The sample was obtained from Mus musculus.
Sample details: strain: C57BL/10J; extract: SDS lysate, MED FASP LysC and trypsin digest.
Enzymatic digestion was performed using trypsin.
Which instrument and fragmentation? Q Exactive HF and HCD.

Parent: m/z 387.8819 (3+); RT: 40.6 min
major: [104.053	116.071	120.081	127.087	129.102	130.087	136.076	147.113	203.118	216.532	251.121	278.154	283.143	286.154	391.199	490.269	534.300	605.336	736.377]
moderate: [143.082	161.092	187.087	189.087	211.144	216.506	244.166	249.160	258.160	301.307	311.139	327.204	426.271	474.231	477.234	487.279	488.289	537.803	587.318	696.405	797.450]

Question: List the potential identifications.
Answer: STERLSPLMK (prob. 99%)

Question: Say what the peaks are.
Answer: 104.05 imm M, 129.10 y1-H2O, 130.09 y1-NH3, 147.11 y1, 161.09 a2, 189.09 b2, 278.15 y2, 474.23 b4, 487.28 y8++, 488.29 y4, 537.80 y9++, 587.32 b5